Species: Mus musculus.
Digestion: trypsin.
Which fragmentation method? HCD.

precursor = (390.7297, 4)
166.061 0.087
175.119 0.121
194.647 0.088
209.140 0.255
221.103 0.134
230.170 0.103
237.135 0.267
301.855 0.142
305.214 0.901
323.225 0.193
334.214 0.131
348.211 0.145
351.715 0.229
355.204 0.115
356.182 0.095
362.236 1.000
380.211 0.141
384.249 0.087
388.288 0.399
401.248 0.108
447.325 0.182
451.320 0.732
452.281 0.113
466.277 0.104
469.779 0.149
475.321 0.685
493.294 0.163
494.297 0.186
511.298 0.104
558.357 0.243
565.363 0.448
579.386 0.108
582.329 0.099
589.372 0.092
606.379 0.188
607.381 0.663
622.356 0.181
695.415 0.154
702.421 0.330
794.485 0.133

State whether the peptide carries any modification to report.
Modified: yes (a TMTpro tag on the N-terminus, oxidation on M3 and a TMTpro tag on K8).

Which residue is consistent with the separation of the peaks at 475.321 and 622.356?
The gap equals 147.035 and corresponds to methionine (M) with oxidation, which has a residue mass of 147.035.

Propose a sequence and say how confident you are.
{"(tmtpro)-GLM(ox)HVHNK(tmtpro)": "99%"}

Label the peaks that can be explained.
- 362.236: b1
- 305.214: whole tag
- 451.320: y1
- 475.321: b2
- 565.363: y2
- 702.421: y3
- 237.135: HV internal
- 209.140: HV-CO internal
- 558.357: b3-CH4SO
- 351.715: y3(2+)
- 447.325: a2
- 622.356: b3
- 695.415: b4-CH4SO
- 469.779: y5(2+)
- 380.211: b4(2+)
- 794.485: b5-CH4SO
- 401.248: y4(2+)

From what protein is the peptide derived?
Glucosamine-6-phosphate deaminase 2 (Gnpda2, Q9CRC9), residues 257 to 264.